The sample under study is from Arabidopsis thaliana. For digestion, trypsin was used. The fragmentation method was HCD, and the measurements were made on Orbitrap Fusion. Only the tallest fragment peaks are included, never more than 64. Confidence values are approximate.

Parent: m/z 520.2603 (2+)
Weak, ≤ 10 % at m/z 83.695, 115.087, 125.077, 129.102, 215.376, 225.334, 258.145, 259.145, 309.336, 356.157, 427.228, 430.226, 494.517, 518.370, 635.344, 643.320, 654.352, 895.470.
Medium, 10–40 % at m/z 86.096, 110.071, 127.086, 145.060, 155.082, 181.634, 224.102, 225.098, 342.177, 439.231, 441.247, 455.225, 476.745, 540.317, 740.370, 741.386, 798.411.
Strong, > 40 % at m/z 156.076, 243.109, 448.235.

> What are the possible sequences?
SGPGSNVVVSH, probability 99%

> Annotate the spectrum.
  110.071 immonium H
  127.086 int(GP-CO)
  145.060 b_2
  155.082 int(GP)
  156.076 y_1
  224.102 b_3-H2O
  225.098 y_2-H2O
  243.109 y_2
  342.177 y_3
  356.157 int(PGSN)
  439.231 y_9-H2O++
  441.247 y_4
  448.235 y_9++
  455.225 int(PGSNV)
  476.745 y_10++
  540.317 y_5
  654.352 y_6
  741.386 y_7
  798.411 y_8
  895.470 y_9

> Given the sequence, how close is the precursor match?
We calculate m/z 520.2620, so the error is -3.2 ppm.

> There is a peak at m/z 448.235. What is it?
The ion y_9++ gives the peak at m/z 448.235; it corresponds to the last 9 residues (PGSNVVVSH), charge 2+.

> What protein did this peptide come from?
Serine/threonine protein phosphatase 2A 57 kDa regulatory subunit B' beta isoform (B'BETA, O04376), residues 33 to 43.